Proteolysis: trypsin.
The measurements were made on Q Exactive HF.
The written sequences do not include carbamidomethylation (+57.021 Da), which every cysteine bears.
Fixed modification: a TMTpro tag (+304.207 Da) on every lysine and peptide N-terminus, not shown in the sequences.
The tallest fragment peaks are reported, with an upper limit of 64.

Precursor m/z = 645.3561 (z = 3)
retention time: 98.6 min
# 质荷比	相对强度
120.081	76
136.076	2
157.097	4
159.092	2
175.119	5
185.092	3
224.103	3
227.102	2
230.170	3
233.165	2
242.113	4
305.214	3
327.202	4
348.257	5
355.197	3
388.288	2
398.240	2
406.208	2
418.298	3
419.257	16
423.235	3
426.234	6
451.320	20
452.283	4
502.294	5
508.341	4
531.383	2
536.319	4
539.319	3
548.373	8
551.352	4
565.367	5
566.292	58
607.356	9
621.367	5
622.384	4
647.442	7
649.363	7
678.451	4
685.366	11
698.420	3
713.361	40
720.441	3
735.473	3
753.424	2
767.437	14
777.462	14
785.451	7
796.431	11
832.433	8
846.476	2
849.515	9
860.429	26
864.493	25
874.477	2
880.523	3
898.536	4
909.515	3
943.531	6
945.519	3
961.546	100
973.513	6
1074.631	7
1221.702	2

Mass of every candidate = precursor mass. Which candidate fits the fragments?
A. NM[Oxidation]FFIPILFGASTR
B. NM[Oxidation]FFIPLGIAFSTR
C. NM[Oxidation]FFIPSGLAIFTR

Chosen: C (NM[Oxidation]FFIPSGLAIFTR). Matches (b and y ions) = 10 for A, 10 for B and 15 for C.

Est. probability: 0.99
Peaks accounted for: 175.119 -> y1, 423.235 -> y3, 536.319 -> y4, 607.356 -> y5, 720.441 -> y6, 777.462 -> y7, 864.493 -> y8, 961.546 -> y9, 1074.631 -> y10, 1221.702 -> y11, 419.257 -> b1, 566.292 -> b2, 713.361 -> b3, 860.429 -> b4, 973.513 -> b5, 406.208 -> y3-NH3, 846.476 -> y8-H2O, 943.531 -> y9-H2O, 502.294 -> b2-CH4SO, 649.363 -> b3-CH4SO, 796.431 -> b4-CH4SO, 909.515 -> b5-CH4SO, 685.366 -> a3, 832.433 -> a4, 945.519 -> a5, 157.097 -> internal PS-CO, 185.092 -> internal PS, 224.103 -> internal PSG-H2O, 242.113 -> internal PSG, 355.197 -> internal IPSG, 426.234 -> internal PSGLA, 539.319 -> internal PSGLAI, 120.081 -> imm. F, 305.214 -> intact tag